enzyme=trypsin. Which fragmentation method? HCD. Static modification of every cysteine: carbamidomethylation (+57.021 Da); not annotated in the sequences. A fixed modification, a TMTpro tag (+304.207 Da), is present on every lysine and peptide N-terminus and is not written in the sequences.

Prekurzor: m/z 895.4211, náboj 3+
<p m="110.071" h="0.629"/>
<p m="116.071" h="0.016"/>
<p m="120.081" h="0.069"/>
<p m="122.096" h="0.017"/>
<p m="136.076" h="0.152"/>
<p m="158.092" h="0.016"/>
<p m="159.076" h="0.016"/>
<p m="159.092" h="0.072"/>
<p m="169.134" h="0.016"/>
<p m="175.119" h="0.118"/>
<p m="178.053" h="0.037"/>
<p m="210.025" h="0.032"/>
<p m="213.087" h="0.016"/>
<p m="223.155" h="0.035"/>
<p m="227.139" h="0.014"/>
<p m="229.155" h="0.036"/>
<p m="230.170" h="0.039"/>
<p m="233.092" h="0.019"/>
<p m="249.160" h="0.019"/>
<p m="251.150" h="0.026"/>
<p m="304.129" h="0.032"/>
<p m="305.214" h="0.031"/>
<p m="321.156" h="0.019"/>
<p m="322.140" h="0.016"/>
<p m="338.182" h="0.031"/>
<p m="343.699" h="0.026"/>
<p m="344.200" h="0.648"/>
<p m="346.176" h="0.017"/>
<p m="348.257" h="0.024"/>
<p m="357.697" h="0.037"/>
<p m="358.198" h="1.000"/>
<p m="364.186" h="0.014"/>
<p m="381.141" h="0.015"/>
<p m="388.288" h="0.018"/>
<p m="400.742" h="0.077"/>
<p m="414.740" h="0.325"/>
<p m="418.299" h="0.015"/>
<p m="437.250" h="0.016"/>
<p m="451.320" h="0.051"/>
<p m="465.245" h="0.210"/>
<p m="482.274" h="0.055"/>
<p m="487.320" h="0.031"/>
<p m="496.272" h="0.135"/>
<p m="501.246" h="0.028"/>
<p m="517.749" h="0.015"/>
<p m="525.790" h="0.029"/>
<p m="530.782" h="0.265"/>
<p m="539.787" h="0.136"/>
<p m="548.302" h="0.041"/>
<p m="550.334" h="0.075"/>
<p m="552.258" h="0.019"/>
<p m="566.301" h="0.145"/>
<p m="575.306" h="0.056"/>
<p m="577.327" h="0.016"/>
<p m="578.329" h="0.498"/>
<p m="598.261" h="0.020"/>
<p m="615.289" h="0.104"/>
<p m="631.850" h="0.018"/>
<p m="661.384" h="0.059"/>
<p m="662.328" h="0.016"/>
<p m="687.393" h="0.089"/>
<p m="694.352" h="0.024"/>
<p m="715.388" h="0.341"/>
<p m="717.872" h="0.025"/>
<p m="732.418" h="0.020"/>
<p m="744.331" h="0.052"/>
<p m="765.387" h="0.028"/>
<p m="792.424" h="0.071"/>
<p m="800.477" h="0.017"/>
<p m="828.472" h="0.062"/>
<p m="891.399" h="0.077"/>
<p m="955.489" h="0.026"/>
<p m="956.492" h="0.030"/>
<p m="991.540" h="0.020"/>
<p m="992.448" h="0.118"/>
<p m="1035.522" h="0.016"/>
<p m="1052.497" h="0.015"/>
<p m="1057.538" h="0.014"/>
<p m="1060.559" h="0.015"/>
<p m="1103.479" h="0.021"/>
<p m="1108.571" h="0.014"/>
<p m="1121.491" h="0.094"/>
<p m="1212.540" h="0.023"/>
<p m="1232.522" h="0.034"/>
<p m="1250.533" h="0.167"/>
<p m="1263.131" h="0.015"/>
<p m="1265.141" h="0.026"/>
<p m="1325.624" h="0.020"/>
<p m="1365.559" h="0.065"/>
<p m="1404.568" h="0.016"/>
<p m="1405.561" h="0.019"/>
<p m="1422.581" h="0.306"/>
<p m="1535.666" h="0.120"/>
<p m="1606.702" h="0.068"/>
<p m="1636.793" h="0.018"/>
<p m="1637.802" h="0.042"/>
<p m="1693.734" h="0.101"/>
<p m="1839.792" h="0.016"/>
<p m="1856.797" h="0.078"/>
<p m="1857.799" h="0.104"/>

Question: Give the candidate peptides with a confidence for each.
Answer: CLHIYSALGDEETFENYYR - good, 90%

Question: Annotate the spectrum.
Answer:
110.071 imm H
120.081 imm F
136.076 imm Y
158.092 y1-NH3
159.076 internal-SA
175.119 y1
223.155 internal-LH-CO
251.150 internal-LH
304.129 internal-YSA-H2O
305.214 intact tag
321.156 y2-NH3
322.140 internal-YSA
338.182 y2
346.176 internal-IYS-H2O
358.198 b3(2+)
364.186 internal-IYS
414.740 b4(2+)
437.250 a1
465.245 b1
496.272 b5(2+)
501.246 y3
530.782 b6-H2O(2+)
539.787 b6(2+)
550.334 a2
566.301 b7-H2O(2+)
575.306 b7(2+)
578.329 b2
598.261 y4-NH3
615.289 y4
631.850 b8(2+)
687.393 a3
715.388 b3
717.872 b10(2+)
744.331 y5
800.477 a4
828.472 b4
891.399 y6
991.540 b5
992.448 y7
1060.559 b6-H2O
1103.479 y8-H2O
1121.491 y8
1232.522 y9-H2O
1250.533 y9
1365.559 y10
1404.568 y11-H2O
1405.561 y11-NH3
1422.581 y11
1535.666 y12
1606.702 y13
1693.734 y14
1856.797 y15
1857.799 y15+i

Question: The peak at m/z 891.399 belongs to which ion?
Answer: The m/z 891.399 peak is y6, meaning the last 6 residues (FENYYR), charge 1+.

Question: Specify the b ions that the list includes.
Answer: b1, b2, b3, b4, b5, b6, b7, b8 and b10.

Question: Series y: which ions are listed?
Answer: y1, y2, y3, y4, y5, y6, y7, y8, y9, y10, y11, y12, y13, y14 and y15.